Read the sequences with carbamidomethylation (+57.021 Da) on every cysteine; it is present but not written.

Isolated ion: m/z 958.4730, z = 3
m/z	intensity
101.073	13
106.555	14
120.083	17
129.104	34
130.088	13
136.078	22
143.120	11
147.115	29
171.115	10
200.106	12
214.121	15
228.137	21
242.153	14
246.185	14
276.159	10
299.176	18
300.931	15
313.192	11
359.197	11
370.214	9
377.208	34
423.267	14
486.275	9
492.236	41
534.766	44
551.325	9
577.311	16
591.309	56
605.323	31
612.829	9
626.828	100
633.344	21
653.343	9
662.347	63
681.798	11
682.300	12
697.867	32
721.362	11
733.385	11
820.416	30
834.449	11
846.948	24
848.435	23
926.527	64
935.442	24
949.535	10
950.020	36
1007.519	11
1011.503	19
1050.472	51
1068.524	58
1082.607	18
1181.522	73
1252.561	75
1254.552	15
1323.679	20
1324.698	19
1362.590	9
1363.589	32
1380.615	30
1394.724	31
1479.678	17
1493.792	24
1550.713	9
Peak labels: immonium Q = 101.07 | immonium F = 120.08 | y1-H2O = 129.10 | y1-NH3 = 130.09 | immonium Y = 136.08 | internal GI-CO = 143.12 | y1 = 147.12 | internal GI = 171.12 | internal QA = 200.11 | internal AAA = 214.12 | internal VQ = 228.14 | internal QL = 242.15 | y2 = 276.16 | internal AVQ = 299.18 | internal GIAA = 313.19 | y3-H2O = 359.20 | internal AAVQ = 370.21 | y3 = 377.21 | b4 = 486.28 | y4 = 492.24 | b9++ = 534.77 | b10++ = 591.31 | y5 = 605.32 | b11++ = 626.83 | b5 = 633.34 | b12-H2O++ = 653.34 | b12++ = 662.35 | y12-H2O++ = 681.80 | y12-NH3++ = 682.30 | b13++ = 697.87 | y6 = 733.39 | y7 = 820.42 | b16++ = 846.95 | b7 = 848.44 | y8 = 935.44 | b8 = 1011.50 | y9 = 1050.47 | b9 = 1068.52 | y10 = 1181.52 | y11 = 1252.56 | b12 = 1323.68 | y12-H2O = 1362.59 | y12-NH3 = 1363.59 | y12 = 1380.62 | b13 = 1394.72 | y13 = 1479.68 | b14 = 1493.79 | y14 = 1550.71
Best match: RTDLFSQYGIAAAVQAMDDSQLDTEK (secure, 99%)
Modified residues: none
Formula: C122H193N33O45S
Monoisotopic mass: 2872.3549 Da
Cleavages seen: 21 of 25
From protein: 3-oxoacyl-[acyl-carrier-protein] synthase 2 (fabF, A0AAW9K1L4)
Location: 68-93
Taxon: Carnobacterium maltaromaticum
Further peaks fit a co-eluting peptide: KYTAQEISAM[+15.9949]ILQYLK (2+, m/z 958.53): y3 = 423.27 | y4 = 551.33 | b6 = 721.36 | b7 = 834.45 | y9 = 1082.61

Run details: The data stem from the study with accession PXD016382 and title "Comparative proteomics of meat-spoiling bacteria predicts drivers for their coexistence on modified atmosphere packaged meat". Recorded for this sample: material: bacterial cells; medium: meat simulation medium; time: exponential growth phase. Protease: trypsin. Spectra from Q Exactive HF-X, fragmentation method HCD.